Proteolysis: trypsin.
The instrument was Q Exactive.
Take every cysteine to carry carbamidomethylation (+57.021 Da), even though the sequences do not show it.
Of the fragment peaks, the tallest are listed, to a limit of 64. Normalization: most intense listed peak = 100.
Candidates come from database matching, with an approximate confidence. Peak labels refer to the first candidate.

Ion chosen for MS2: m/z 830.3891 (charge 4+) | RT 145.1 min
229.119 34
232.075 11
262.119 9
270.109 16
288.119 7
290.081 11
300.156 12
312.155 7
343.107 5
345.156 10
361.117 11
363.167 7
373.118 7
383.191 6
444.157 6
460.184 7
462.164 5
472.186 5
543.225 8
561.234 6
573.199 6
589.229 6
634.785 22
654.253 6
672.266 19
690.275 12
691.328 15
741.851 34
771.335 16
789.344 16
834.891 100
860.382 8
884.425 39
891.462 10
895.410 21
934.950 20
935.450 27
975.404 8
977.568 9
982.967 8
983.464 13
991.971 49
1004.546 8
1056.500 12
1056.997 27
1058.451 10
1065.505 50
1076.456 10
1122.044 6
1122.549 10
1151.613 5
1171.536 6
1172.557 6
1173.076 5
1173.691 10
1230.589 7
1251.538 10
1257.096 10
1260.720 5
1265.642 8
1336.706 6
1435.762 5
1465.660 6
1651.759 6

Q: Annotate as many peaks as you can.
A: 895.410: y7, 634.785: y10^2, 691.328: y11^2, 741.851: y12^2, 834.891: y13^2, 884.425: y14^2, 934.950: y15^2, 991.971: y16^2, 1065.505: y17^2, 1122.044: y18^2, 229.119: b2, 300.156: b3, 460.184: b4, 589.229: b5, 690.275: b6, 789.344: b7, 860.382: b8, 975.404: b9, 1076.456: b10, 1251.538: y10-NH3, 1465.660: y12-NH3, 1651.759: y13-NH3, 982.967: y16-H2O^2, 983.464: y16-NH3^2, 1056.500: y17-H2O^2, 1056.997: y17-NH3^2, 1257.096: y21-NH3^2, 672.266: b6-H2O, 771.335: b7-H2O, 1058.451: b10-H2O, 1171.536: b11-H2O, 561.234: a5, 232.075: int AC, 262.119: int FN, 270.109: int ADT-H2O, 288.119: int ADT, 290.081: int CE, 343.107: int EAC-H2O, 345.156: int FNT-H2O, 361.117: int EAC, 363.167: int FNT, 462.164: int ACET, 935.450: y15^2 13C, 1122.549: y18^2 13C

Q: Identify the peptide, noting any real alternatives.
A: VEACETVADTLFNTVWTLGCRPYMNSQR [99%]

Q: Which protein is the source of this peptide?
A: Group XIIB secretory phospholipase A2-like protein (PLA2G12B, A0A172EAM2), residues 172 to 199.